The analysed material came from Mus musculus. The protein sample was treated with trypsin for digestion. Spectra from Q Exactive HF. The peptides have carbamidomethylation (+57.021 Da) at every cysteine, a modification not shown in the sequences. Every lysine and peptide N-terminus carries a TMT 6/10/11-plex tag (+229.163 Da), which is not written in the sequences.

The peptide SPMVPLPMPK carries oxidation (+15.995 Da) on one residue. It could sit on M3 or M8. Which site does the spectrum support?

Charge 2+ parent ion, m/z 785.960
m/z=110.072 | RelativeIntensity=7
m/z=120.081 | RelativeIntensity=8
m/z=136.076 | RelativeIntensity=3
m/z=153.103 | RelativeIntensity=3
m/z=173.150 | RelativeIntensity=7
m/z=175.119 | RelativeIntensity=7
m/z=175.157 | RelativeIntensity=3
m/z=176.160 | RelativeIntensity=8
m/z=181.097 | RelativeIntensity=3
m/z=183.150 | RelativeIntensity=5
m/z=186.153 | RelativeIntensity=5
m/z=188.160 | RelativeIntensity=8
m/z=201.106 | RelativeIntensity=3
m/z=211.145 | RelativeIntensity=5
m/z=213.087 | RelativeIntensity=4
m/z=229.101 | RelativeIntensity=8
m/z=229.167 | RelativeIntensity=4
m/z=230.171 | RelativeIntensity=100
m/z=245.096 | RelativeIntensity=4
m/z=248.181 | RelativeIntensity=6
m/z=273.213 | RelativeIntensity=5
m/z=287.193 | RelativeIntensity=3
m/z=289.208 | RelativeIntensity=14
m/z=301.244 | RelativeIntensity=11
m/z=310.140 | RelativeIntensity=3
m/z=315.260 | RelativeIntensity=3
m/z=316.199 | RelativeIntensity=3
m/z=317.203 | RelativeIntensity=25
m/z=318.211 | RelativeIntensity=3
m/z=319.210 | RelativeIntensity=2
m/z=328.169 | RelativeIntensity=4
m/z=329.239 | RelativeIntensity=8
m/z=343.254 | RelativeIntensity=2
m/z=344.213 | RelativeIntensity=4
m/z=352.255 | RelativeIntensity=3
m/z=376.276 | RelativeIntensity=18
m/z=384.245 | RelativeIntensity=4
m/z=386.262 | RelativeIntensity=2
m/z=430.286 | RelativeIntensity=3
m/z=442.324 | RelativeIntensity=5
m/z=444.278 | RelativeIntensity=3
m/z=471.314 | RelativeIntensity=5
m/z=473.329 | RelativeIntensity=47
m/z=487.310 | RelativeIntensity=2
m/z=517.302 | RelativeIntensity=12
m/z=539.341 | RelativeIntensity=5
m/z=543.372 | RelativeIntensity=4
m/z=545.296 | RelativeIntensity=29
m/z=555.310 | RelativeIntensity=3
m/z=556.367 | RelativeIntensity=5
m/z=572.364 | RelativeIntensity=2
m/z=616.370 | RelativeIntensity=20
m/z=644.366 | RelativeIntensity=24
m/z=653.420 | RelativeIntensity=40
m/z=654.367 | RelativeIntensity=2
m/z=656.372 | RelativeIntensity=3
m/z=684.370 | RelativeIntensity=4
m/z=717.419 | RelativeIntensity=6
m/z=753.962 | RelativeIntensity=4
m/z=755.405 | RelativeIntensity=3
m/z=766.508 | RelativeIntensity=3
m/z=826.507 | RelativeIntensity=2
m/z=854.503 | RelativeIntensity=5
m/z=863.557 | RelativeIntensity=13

M8 fits b3 at 545.296, b4 at 644.366 and y4 at 717.419; the alternative, M3, fails to. The modification is on M8: SPMVPLPM(+15.99)PK.

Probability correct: 99%
Explained peaks:
230.171	intact tag
289.208	a1
317.203	b1
328.169	internal-PMV
376.276	y1
386.262	a2
473.329	y2
517.302	a3
545.296	b3
556.367	y3-CH4SO
616.370	a4
644.366	b4
653.420	y4-CH4SO
717.419	y4
753.962	precursor-CH4SO^2
766.508	y5-CH4SO
826.507	a6
854.503	b6
863.557	y6-CH4SO